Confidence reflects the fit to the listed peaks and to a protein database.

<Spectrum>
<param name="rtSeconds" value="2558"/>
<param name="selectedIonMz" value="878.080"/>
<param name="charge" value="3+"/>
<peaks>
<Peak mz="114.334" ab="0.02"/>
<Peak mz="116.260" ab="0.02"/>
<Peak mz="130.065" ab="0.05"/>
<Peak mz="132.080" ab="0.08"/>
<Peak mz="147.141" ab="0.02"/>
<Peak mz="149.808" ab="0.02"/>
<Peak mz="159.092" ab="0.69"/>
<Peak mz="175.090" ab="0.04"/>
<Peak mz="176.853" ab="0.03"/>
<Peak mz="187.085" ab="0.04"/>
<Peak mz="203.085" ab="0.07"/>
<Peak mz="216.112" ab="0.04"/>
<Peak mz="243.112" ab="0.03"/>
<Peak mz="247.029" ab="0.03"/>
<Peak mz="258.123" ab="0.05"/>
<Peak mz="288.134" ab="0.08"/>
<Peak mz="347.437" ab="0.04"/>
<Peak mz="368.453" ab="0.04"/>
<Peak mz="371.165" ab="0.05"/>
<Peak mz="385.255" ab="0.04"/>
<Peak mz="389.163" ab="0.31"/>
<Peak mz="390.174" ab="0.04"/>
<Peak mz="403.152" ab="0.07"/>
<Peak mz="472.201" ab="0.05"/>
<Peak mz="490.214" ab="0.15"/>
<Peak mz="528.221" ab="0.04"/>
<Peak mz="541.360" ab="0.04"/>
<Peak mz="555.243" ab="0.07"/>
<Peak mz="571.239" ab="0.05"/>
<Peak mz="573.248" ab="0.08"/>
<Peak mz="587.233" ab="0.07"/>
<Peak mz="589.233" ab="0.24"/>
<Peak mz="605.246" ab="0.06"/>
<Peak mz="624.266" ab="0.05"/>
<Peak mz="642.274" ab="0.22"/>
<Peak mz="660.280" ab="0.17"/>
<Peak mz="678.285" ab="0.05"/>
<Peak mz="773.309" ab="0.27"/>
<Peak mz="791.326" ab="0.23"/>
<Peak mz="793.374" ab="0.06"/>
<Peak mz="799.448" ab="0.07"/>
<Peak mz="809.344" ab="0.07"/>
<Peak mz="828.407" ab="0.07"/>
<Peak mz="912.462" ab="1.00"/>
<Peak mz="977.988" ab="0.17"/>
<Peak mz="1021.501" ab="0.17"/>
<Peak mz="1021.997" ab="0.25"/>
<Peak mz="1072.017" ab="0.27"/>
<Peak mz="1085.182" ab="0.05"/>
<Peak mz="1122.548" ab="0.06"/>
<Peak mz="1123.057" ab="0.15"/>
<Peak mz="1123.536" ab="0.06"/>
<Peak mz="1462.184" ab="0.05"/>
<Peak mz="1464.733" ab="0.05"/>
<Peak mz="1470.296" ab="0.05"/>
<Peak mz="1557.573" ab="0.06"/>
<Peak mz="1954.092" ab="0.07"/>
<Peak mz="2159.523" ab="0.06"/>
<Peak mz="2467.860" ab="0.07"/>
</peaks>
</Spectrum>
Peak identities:
385.255	y3+
541.360	y4+
799.448	y6+
828.407	y14++
912.462	y16++
977.988	y17++
1021.501	y18++
1072.017	y19++
1122.548	y20++
203.085	b2+
389.163	b3+
490.214	b4+
678.285	b6+
809.344	b7+
472.201	b4-H2O+
573.248	b5-H2O+
660.280	b6-H2O+
791.326	b7-H2O+
175.090	a2+
258.123	int AW
288.134	int WT
159.092	immonium W
1021.997	y18++ isotope
1123.057	y20++ isotope
Peptide matches: {"MAWTTSMPAPTTTTPEEEERPLR": "90%"}
Mods: none
Theoretical neutral mass: 2631.2309 Da
Intensity explained: 66%
Cleavages seen: 10 of 22
Source protein: Soluble scavenger receptor cysteine-rich domain-containing protein SSC5D (SSC5D, A1L4H1)
Residues: 1548-1570
Protein's organism: Homo sapiens
Precursor neutral mass: 2631.218 Da

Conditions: Sample origin: Homo sapiens. Precursor fragmentation: HCD.